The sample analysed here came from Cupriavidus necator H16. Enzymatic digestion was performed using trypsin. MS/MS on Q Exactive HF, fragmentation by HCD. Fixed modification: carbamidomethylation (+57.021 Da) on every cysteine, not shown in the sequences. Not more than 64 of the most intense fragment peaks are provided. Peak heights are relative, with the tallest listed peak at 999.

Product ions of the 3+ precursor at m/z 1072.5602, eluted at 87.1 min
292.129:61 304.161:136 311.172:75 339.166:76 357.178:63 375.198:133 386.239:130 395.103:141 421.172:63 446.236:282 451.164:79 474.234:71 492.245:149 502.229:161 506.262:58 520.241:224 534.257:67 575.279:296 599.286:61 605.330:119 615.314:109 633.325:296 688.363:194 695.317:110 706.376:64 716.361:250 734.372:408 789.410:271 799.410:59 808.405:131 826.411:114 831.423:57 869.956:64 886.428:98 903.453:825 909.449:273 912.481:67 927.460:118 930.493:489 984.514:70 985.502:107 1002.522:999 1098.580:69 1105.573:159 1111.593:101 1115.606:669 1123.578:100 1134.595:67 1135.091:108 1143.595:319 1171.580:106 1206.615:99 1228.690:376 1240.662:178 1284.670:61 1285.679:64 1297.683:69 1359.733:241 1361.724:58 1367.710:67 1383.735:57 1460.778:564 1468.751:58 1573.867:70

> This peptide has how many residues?
The peptide is 31 residues long.

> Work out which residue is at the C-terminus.
Arginine, written R.

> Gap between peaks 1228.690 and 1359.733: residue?
gap=131.043; residue=methionine (M); residue mass=131.040

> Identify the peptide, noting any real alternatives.
EVAGYITPVPGGVGPM(ox)TITMLLVNTLEAAER 0.99

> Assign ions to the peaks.
internal-AGY = 292.129, y2 = 304.161, internal-VPGG = 311.172, b4-H2O = 339.166, b4 = 357.178, y3 = 375.198, y4 = 446.236, a5 = 492.245, b5-H2O = 502.229, b5 = 520.241, y5 = 575.279, a6 = 605.330, b6-H2O = 615.314, b6 = 633.325, y6 = 688.363, a7 = 706.376, b7-H2O = 716.361, b7 = 734.372, y7 = 789.410, b8 = 831.423, y8-NH3 = 886.428, y8 = 903.453, b9-H2O = 912.481, b9 = 930.493, y9-H2O = 984.514, y9-NH3 = 985.502, y9 = 1002.522, y10-NH3 = 1098.580, y22-CH4SO^2+ = 1111.593, y10 = 1115.606, b12-H2O = 1123.578, y22-H2O^2+ = 1134.595, y22-NH3^2+ = 1135.091, y22^2+ = 1143.595, y11 = 1228.690, b13 = 1240.662, b14 = 1297.683, y12 = 1359.733, y13 = 1460.778, y14 = 1573.867

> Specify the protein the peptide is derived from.
Bifunctional protein FolD (folD, Q0KBW5), residues 250 to 280.